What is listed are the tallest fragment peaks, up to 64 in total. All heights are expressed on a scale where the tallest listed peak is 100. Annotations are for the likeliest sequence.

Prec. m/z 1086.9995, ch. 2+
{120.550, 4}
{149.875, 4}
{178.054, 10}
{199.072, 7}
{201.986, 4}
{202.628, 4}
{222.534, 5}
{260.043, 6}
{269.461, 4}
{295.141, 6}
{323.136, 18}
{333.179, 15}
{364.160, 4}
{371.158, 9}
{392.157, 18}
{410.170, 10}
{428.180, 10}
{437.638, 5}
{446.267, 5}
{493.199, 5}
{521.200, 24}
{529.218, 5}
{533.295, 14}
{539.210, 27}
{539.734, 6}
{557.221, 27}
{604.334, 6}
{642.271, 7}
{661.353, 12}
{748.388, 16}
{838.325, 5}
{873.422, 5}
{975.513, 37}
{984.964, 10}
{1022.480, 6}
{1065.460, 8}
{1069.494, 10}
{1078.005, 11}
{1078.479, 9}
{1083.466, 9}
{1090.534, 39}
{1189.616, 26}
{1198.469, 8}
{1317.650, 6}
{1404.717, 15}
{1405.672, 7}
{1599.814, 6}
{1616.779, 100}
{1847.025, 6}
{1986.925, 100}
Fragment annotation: 333.179: y3+ +GEK, 446.267: y4+ +L, 533.295: y5+ +S, 604.334: y6+ +A, 661.353: y7+ +G, 748.388: y8+ +S, 975.513: y11+ +GGL, 1090.534: y12+ +D, 1189.616: y13+ +V, 1317.650: y14+ +Q, 1404.717: y15+ +S, 1616.779: y17+ +PD, 873.422: y18++ +E, 1986.925: y21+ +PGS, 1022.480: y22++ +G, 428.180: b5+, 557.221: b6+ +E, 1083.466: b11+, 1198.469: b12+ +D, 984.964: y21-H2O++, 323.136: b4-H2O+, 410.170: b5-H2O+, 539.210: b6-H2O+, 838.325: b9-H2O+, 1065.460: b11-H2O+, 1078.005: p-H2O++, 1078.479: p-NH3++, 371.158: int PGSE, 642.271: int PDSQVD
Best match: EGPGSEPDSQVDGGLSGASLGEK
Posterior probability: 0.99
Modifications: none
Monoisotopic mass: 2171.9818 Da
Mass error: +1.2 ppm
Bond coverage: 15 of 22
Species: Homo sapiens
Precursor neutral mass: 2171.984 Da
Order not fixed by the main ion series: P3-S5, P7-D8, G13-L15, G21-K23

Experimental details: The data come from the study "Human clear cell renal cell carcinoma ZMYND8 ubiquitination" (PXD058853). This one is from Homo sapiens. Sample conditions: strain: HEK293T; material: cell lysate immunoprecipitate; genotype: overexpression of tagged ZMYND8, ubiquitin and SPOP. The digestion used trypsin. Instrument: LTQ Orbitrap Elite. Fragments with a clear isotope pattern were recalculated as singly charged ions.